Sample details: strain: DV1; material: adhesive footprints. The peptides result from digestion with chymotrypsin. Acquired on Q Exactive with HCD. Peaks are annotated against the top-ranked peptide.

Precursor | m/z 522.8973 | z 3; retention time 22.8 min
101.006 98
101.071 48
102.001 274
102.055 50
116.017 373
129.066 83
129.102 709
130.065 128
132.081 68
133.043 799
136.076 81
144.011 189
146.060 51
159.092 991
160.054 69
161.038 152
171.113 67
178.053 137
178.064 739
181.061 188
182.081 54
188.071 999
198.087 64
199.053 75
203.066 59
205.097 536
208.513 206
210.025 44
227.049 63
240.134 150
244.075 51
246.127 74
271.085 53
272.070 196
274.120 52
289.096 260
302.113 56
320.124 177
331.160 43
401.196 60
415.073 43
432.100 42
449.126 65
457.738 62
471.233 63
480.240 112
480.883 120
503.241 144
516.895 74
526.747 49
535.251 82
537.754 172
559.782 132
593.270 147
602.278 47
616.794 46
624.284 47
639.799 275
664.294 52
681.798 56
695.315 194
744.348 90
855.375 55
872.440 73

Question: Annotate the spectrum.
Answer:
205.10 y1 +W
320.12 y2 +D
535.25 y4 +KS
664.29 y5 +E
503.24 y8^2 +RGQ
559.78 y9^2 +I
639.80 y10^2 +C[Carbamidomethyl]
289.10 b2 +C[Carbamidomethyl]Q
449.13 b3 +C[Carbamidomethyl]
624.28 b10^2
681.80 b11^2 +D
302.11 y2-18
695.32 y11-17^2
271.09 b2-18
272.07 b2-17
432.10 b3-17
133.04 a1
516.90 precursor-18^3
331.16 internal-KSD
471.23 internal-RGQE
101.07 imm(Q)
102.06 imm(E)
159.09 imm(W)

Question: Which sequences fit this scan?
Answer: {"C[Carbamidomethyl]QC[Carbamidomethyl]IRGQEKSDW": 0.99}

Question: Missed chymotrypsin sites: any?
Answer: No missed cleavages.

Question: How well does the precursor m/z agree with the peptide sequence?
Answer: The calculated m/z comes out at 522.8978, for an error of -0.9 ppm.

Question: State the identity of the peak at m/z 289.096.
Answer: m/z 289.096 represents b2, namely the first 2 residues (CQ), charge 1+.

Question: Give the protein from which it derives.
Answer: Ig-like domain-containing protein (A0A1I8I158), residues 531 to 542 (other genes whose proteins hold it: 3).